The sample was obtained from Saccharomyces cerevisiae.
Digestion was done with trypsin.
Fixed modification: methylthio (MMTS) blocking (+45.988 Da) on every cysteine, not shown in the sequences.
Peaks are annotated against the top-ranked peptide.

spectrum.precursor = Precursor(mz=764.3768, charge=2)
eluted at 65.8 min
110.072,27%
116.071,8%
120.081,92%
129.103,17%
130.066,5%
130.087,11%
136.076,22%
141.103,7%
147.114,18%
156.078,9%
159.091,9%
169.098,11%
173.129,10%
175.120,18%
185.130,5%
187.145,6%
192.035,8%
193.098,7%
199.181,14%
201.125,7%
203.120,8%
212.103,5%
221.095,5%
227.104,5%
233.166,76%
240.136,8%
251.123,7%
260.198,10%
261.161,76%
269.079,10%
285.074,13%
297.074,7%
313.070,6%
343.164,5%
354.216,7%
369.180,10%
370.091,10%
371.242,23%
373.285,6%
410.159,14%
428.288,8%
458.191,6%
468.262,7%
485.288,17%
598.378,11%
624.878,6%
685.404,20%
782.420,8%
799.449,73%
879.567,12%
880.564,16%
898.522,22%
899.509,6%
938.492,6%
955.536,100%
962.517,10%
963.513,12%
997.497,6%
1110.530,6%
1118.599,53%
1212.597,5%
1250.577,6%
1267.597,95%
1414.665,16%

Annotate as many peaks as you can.
120.081,immonium F
136.076,immonium Y
173.129,internal SL-CO
175.120,y1
193.098,internal YG-CO
201.125,internal SL
212.103,internal NP
221.095,internal YG
233.166,a2
261.161,b2
269.079,internal FC-CO
285.074,internal CY-CO
297.074,internal FC
313.070,internal CY
354.216,y3-NH3
370.091,internal CYG
371.242,y3
410.159,b3
468.262,y4-NH3
485.288,y4
598.378,y5
685.404,y6
782.420,y7-NH3
799.449,y7
898.522,y8
955.536,y9
1118.599,y10
1250.577,y11-NH3
1267.597,y11
1414.665,y12

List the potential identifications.
IFCYGVNSLNPVR (confident)

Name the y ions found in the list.
y1, y3, y4, y5, y6, y7, y8, y9, y10, y11 and y12.

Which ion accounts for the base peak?
For m/z 955.536, the assignment is y9: the last 9 residues (GVNSLNPVR), charge 1+.